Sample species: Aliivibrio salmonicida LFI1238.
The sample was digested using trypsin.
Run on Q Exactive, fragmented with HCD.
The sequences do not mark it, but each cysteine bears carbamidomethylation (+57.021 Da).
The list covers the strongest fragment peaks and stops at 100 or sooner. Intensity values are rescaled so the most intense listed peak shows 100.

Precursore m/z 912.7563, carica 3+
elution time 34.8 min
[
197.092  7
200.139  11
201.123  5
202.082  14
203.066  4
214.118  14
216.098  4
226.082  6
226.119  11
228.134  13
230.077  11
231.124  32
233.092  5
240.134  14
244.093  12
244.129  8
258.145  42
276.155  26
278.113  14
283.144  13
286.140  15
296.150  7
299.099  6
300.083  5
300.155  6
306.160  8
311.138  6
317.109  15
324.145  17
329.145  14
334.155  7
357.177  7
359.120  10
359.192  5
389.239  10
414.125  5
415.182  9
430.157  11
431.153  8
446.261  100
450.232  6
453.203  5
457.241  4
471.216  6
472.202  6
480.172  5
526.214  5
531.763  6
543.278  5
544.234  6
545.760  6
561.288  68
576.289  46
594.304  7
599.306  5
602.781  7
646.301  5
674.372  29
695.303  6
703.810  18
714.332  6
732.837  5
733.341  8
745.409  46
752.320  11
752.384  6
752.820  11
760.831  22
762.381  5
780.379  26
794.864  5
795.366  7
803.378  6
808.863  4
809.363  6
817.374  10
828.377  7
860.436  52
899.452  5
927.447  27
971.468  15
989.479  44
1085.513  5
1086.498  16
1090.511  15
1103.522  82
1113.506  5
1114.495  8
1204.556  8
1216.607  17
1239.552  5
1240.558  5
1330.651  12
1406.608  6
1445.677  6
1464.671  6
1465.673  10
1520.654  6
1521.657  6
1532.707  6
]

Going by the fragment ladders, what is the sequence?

Precursor m/z = 912.7563, charge = 3+, neutral mass = 2735.247 Da.

Beginning at water plus a proton (19.018), read the y ions from the C-terminus:
y2 276.155: +257.137 = maybe E + K, or R + T; order not shown
y3 389.239: +113.084 = L/I
y4 446.261: +57.022 = G
y5 561.288: +115.027 = D
y6 674.372: +113.084 = L/I
y7 745.409: +71.037 = A
y8 860.436: +115.027 = D
y9 989.479: +129.043 = E
y10 1103.522: +114.043 = N
y11 1216.607: +113.085 = L/I
y12 1330.651: +114.044 = N
y13 1445.677: +115.026 = D
y14 1532.707: +87.030 = S
Subtracting the last y ion from MH+: 1203.55 = a stretch that the mass alone does not identify

b ladder from the N-terminus, baseline proton = 1.007:
b2 214.118: +213.111 = maybe G + R, or N + V; order not shown
b3 329.145: +115.027 = D
b4 457.241: +128.096 = K
b5 594.304: +137.063 = H
b6 780.379: +186.075 = W
b7 927.447: +147.068 = F
b8 1090.511: +163.064 = Y
b9 1204.556: +114.045 = N
b11 1406.608: +202.052 = maybe D + S; order not shown
b12 1520.654: +114.046 = N

Partial sequence: [gap 213.111]DKHWFYNSDNLNEDALDGL[gap 257.137]. Each L may be isoleucine.

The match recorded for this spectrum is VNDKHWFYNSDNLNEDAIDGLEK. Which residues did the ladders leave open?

- VN: calculated 213.111, observed 213.111
- EK: calculated 257.138, observed 257.137
Peptide mass: 2735.246 Da (calculated).

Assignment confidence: 0.99
Annotation: 276.155 = y2, 389.239 = y3, 446.261 = y4, 561.288 = y5, 674.372 = y6, 745.409 = y7, 860.436 = y8, 989.479 = y9, 1103.522 = y10, 1216.607 = y11, 1330.651 = y12, 1445.677 = y13, 1532.707 = y14, 803.378 = y20^3+, 214.118 = b2, 329.145 = b3, 457.241 = b4, 594.304 = b5, 780.379 = b6, 927.447 = b7, 1090.511 = b8, 545.760 = b8^2+, 1204.556 = b9, 602.781 = b9^2+, 646.301 = b10^2+, 1406.608 = b11, 703.810 = b11^2+, 1520.654 = b12, 760.831 = b12^2+, 817.374 = b13^2+, 258.145 = y2-H2O, 543.278 = y5-H2O, 971.468 = y9-H2O, 1085.513 = y10-H2O, 1086.498 = y10-NH3, 714.332 = y13-H2O^2+, 197.092 = b2-NH3, 311.138 = b3-H2O, 576.289 = b5-H2O, 695.303 = b11-NH3^2+, 752.320 = b12-NH3^2+, 808.863 = b13-NH3^2+, 752.384 = a6, 899.452 = a7, 200.139 = int(NL-CO), 202.082 = int(NS), 203.066 = int(SD), 216.098 = int(NE-CO), 226.082 = int(NE-H2O), 228.134 = int(NL), 230.077 = int(ND), 244.093 = int(NE), 244.129 = int(DK), 278.113 = int(YN), 286.140 = int(IDG), 296.150 = int(HW-CO), 299.099 = int(NSD-H2O), 300.155 = int(DAI), 306.160 = int(WF-CO), 317.109 = int(NSD), 324.145 = int(HW), 334.155 = int(WF), 357.177 = int(LNE), 359.120 = int(NED), 415.182 = int(DAID), 430.157 = int(NEDA), 431.153 = int(NSDN), 471.216 = int(HWF), 472.202 = int(LNED), 480.172 = int(YNSD), 599.306 = int(KHWF), 752.820 = b12-NH3^2+ M+1, 809.363 = b13-NH3^2+ M+1, 1521.657 = b12 M+1